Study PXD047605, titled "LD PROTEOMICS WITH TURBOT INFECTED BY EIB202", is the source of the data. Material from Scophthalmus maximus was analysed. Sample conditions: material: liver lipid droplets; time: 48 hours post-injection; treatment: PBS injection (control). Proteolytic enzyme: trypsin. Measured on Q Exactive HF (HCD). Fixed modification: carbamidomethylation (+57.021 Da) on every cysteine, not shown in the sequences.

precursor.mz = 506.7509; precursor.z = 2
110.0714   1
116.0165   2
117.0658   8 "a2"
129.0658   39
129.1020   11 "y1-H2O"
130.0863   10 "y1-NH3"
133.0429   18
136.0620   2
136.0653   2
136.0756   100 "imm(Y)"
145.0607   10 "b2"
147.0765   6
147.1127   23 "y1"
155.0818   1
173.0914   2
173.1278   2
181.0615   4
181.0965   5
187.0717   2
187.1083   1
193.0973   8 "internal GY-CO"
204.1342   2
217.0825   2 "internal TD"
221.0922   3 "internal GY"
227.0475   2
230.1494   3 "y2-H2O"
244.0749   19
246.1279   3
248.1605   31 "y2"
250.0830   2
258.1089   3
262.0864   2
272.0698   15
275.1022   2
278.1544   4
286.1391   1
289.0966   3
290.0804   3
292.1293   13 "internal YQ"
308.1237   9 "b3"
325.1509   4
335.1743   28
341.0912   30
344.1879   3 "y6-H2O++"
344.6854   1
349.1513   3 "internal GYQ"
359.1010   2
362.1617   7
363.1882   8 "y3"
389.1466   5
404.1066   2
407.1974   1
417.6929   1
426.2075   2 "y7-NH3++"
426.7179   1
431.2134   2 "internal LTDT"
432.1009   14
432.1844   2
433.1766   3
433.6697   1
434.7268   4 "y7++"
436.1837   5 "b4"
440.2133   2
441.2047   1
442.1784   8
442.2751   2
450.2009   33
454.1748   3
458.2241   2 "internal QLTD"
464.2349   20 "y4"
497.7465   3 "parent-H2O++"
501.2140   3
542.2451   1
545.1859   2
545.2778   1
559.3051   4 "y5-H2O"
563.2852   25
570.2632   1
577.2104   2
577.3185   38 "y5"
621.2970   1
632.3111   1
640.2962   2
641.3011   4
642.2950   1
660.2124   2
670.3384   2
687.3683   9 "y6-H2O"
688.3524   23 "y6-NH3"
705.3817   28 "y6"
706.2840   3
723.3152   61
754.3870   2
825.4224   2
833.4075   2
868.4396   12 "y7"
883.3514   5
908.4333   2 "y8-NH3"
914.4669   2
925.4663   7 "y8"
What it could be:
#1 SGYQLTDTK, probability 99%
Mods: none
Formula: C43H69N11O17
Theoretical neutral mass: 1011.4873 Da
Error: -0.0 ppm
Matched intensity: 49%
Bond coverage: 8 of 8
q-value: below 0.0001
Residues whose order the peaks leave open: none